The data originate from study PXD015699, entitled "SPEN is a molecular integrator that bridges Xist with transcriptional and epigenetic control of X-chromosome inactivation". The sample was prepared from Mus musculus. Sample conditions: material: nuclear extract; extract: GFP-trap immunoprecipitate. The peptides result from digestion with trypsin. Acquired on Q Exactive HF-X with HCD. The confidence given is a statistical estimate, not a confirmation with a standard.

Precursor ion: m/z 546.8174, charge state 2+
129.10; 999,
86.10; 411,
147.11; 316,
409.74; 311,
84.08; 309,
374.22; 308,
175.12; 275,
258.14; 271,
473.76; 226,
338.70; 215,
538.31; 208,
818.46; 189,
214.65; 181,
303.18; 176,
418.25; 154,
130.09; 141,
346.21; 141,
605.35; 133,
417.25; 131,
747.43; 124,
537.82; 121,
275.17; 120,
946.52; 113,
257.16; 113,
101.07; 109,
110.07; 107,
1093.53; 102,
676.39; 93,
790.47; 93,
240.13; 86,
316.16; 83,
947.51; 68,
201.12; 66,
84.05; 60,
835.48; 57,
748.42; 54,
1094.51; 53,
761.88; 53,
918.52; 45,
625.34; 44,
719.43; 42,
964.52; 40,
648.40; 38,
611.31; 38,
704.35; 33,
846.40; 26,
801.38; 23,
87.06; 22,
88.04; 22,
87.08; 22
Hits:
1. RTPLHAAAQK (0.99)
Theoretical neutral mass: 1091.6200 Da
Cleavages seen: 7 of 9
Protein match: Histone-lysine N-methyltransferase EHMT2 (Ehmt2, Q9Z148)
Measured neutral mass: 1091.620 Da
Order not fixed by the main ion series: R1-T2, P3-L4
Peak annotations: 84.05 [Q-NH3 immonium], 84.08 [K-NH3 immonium], 86.10 [L/I immonium], 101.07 [Q immonium], 110.07 [H immonium], 129.10 [y1-H2O], 130.09 [y1-NH3], 147.11 [y1], 257.16 [y2-H2O], 258.14 [y2-NH3], 275.17 [y2], 303.18 [b5(2+)], 338.70 [b6(2+)], 346.21 [y3], 374.22 [b7(2+)], 409.74 [b8(2+)], 417.25 [y4], 418.25 [y8(2+)], 473.76 [b9(2+)], 538.31 [prec-NH3(2+)], 605.35 [b5], 625.34 [y6], 648.40 [a6], 676.39 [b6], 747.43 [b7], 790.47 [a8], 818.46 [b8], 835.48 [y8], 918.52 [y9-H2O], 946.52 [b9]